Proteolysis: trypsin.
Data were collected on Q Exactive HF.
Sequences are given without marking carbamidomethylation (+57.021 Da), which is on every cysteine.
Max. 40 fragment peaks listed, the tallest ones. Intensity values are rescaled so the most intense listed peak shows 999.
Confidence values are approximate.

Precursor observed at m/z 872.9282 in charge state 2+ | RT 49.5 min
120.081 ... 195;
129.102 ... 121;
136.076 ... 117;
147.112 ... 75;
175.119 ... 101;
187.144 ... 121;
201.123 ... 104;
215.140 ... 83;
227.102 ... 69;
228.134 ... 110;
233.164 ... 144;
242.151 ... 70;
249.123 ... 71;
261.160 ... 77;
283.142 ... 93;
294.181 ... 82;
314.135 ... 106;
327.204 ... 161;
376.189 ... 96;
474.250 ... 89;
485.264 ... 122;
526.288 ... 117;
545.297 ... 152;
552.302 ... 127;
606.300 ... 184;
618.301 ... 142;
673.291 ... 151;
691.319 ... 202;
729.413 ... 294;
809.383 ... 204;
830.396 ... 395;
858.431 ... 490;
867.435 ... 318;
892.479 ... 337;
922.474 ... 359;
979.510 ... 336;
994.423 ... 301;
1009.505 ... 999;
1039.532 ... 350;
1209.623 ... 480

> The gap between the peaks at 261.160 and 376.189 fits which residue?
A difference of 115.029 is observed; it matches aspartate (D), residue mass 115.027.

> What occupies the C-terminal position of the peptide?
K, that is, lysine.

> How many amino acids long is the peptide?
Peptide length = 14 residues.

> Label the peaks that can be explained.
y1 at 147.112 | y4 at 552.302 | y7 at 922.474 | y8 at 1009.505 | y10 at 1209.623 | b2 at 261.160 | b3 at 376.189 | y1-18 at 129.102 | a2 at 233.164 | imm(F) at 120.081 | imm(Y) at 136.076

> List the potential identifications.
  LFDCSLSLEQYLEK [secure, 99%]

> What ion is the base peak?
m/z 1009.505, ion y8, the last 8 residues (SLEQYLEK), charge 1+.

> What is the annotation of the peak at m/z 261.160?
Identity of m/z 261.160: b2 - the first 2 residues (LF), charge 1+.

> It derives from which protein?
Solanesyl diphosphate synthase (PPAR00522_LOCUS5736, A0A7S0YGP5, Polytomella parva), residues 268 to 281.